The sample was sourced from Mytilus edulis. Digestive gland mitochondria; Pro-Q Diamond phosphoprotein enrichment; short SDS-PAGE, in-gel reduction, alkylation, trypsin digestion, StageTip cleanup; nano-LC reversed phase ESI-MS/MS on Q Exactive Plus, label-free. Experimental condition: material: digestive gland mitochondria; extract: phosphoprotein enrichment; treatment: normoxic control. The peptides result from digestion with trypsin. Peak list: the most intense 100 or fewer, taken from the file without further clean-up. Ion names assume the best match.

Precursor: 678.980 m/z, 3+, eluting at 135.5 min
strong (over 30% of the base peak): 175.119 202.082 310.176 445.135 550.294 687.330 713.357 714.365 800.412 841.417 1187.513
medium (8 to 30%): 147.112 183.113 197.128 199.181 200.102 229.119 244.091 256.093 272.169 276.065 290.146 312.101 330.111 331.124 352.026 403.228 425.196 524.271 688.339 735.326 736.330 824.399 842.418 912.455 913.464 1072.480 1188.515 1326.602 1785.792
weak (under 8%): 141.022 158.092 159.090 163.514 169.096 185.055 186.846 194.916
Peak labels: y(1) +R = 175.119 | y(2) +D = 290.146 | y(3) +L = 403.228 | y(4) +F = 550.294 | y(5) +Y = 713.357 | y(6) +Q = 841.417 | y(7) +A = 912.455 | y(8) +C[Carbamidomethyl] = 1072.480 | y(9) +D = 1187.513 | b(2) +SN = 202.082 | b(3) +E = 331.124 | b(6) +YQL = 735.326 | y(1)-NH3 = 158.092 | y(6)-NH3 = 824.399 | b(2)-NH3 = 185.055 | int(AQ) = 200.102 | int(ID) = 229.119 | int(NE) = 244.091 | int(DC[Carbamidomethyl]) = 276.065 | y(5) isotope = 714.365 | b(6) isotope = 736.330 | y(6) isotope = 842.418 | y(9) isotope = 1188.515
Rank 1: SNEYQLIDC[Carbamidomethyl]AQYFLDR
Confidence in the match: almost certain
Molecular formula: C89H131N23O30S
Theoretical neutral mass: 2033.9153 Da
Matched intensity: 60%
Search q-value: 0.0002
From protein: Guanine nucleotide-binding protein G(s) subunit alpha (MEDL_2526, A0A8S3PWI3)
Protein positions: 152-167
Observed mass: 2033.918 Da